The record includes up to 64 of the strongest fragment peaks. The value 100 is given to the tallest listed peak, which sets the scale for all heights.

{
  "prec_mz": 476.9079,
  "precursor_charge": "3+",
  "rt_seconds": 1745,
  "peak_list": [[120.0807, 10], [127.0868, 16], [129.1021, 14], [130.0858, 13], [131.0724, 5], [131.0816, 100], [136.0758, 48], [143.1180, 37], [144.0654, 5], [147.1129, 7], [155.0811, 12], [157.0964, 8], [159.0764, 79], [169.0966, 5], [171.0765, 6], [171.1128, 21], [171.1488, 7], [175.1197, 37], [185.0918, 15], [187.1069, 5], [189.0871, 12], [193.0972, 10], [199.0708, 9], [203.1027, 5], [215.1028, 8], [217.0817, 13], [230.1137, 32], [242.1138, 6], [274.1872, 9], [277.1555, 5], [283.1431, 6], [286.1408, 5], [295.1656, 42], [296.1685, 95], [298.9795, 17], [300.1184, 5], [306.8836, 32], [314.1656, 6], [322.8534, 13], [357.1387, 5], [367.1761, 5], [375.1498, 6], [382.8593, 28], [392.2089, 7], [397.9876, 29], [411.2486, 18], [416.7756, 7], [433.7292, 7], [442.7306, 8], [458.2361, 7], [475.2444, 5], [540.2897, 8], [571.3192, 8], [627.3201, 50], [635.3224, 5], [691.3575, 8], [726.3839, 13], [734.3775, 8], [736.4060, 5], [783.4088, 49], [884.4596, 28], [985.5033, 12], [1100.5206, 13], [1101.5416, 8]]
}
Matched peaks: y(1)+ +R at 175.1197, y(2)+ +V at 274.1872, y(3)+ +H at 411.2486, y(4)+ +E at 540.2897, y(5)+ +S at 627.3201, y(5)++ at 314.1656, y(6)+ +V at 726.3839, y(7)+ +G at 783.4088, y(7)++ at 392.2089, y(8)+ +T at 884.4596, y(8)++ at 442.7306, y(9)+ +T at 985.5033, y(10)+ +D at 1100.5206, b(2)+ +SA at 159.0764, b(3)+ +A at 230.1137, y(8)-H2O++ at 433.7292, a(2)+ at 131.0816, internal-GV-CO at 129.1021, internal-AV-CO at 143.1180, internal-GV at 157.0964, internal-VS-H2O at 169.0966, internal-AV at 171.1128, internal-TT-H2O at 185.0918, internal-VS at 187.1069, internal-DT-CO at 189.0871, internal-DT-H2O at 199.0708, internal-TT at 203.1027, internal-VD at 215.1028, internal-DT at 217.0817, internal-AVD at 286.1408, internal-DTTG at 375.1498
First choice: SAAVDTTGVSEHVR
ID confidence: 0.99
Elemental formula: C58H97N19O23; Bond coverage: 12 of 13; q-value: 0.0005; Organism: Salpingoeca rosetta; Neutral mass: 1427.702 Da

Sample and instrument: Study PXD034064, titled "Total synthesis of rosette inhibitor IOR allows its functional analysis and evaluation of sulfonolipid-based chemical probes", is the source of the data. The protease here was trypsin.